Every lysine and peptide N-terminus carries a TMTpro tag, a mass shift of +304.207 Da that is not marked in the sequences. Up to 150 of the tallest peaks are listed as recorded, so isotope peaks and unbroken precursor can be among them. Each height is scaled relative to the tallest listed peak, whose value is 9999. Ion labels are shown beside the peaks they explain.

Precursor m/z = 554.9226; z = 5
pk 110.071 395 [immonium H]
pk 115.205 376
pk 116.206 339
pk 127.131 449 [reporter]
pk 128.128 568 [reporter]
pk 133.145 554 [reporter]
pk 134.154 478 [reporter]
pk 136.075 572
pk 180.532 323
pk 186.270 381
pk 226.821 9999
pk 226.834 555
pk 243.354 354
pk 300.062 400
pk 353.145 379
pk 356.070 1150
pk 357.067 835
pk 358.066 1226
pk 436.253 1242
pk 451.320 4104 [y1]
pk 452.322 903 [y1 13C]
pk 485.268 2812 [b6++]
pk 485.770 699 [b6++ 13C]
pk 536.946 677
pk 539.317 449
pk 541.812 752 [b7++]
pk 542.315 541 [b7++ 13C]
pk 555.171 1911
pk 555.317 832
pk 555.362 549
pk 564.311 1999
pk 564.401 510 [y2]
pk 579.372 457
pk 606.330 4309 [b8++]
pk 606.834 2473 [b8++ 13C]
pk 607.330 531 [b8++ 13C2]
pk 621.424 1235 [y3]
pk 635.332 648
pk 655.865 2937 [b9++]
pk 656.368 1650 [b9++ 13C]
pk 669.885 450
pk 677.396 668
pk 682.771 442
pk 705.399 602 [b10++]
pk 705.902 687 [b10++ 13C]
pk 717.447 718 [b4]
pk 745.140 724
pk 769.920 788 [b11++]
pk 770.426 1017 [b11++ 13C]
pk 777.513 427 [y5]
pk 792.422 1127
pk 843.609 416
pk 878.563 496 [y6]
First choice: EAVLHDLEVVEPSGLTGVGLK
Probability correct: 99%
Could also be: none
Calculated mass: 2769.5773 Da; Precursor mass error: -0.3 ppm; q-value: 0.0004; From protein: Probable short-chain dehydrogenase (Bd3130, Q6MIM4); Location: 218-238; Protein's organism: Bdellovibrio bacteriovorus; Neutral mass: 2769.577 Da

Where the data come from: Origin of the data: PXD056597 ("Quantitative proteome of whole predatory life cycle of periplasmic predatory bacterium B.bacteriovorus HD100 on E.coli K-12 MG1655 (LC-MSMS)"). The analysed material came from Bdellovibrio bacteriovorus HD100. Digestion enzyme: trypsin. Data acquired on Orbitrap Fusion Lumos.